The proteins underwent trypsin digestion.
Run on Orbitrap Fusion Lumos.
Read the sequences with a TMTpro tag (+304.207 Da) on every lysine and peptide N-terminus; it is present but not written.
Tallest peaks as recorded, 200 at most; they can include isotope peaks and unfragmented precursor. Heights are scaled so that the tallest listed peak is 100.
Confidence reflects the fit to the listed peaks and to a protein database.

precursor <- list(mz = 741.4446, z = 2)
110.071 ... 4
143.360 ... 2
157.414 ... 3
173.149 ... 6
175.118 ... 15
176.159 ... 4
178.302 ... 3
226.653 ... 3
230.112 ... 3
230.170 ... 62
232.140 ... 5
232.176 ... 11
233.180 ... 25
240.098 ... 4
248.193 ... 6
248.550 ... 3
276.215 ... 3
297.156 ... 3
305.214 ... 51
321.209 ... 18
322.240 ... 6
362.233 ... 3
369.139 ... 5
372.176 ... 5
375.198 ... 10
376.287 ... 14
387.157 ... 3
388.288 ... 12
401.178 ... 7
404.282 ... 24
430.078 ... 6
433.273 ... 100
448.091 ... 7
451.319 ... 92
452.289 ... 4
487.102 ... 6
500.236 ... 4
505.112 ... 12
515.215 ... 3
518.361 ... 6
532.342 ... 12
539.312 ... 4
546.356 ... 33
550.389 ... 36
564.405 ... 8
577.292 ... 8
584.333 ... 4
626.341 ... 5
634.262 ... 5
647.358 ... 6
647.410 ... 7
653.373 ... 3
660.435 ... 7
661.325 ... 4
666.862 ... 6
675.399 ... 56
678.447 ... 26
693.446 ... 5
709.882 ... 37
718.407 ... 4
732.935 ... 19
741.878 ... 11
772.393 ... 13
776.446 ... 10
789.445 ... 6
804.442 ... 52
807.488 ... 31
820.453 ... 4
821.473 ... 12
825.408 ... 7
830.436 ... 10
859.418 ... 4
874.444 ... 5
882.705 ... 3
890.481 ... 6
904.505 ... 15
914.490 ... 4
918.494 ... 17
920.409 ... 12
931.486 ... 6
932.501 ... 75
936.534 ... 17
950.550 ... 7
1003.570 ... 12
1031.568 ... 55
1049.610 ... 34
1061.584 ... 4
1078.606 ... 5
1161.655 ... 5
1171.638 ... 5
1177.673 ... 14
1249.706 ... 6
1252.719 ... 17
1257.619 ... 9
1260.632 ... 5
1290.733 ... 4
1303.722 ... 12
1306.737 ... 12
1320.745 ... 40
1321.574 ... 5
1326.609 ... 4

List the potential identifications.
QLEEQVK, very high, 99%

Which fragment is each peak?
| m/z | ion |
|---|---|
| 305.21 | tag ion |
| 372.18 | LEE internal |
| 433.27 | b1 |
| 451.32 | y1 |
| 500.24 | LEEQ internal |
| 518.36 | a2 |
| 546.36 | b2 |
| 550.39 | y2 |
| 647.41 | a3 |
| 660.44 | y3-H2O |
| 675.40 | b3 |
| 678.45 | y3 |
| 732.94 | p-NH3++ |
| 776.45 | a4 |
| 804.44 | b4 |
| 807.49 | y4 |
| 904.51 | a5 |
| 914.49 | b5-H2O |
| 932.50 | b5 |
| 936.53 | y5 |
| 1003.57 | a6 |
| 1031.57 | b6 |
| 1049.61 | y6 |

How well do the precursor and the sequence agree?
Theory gives m/z 741.4446; the error is then 0.0 ppm.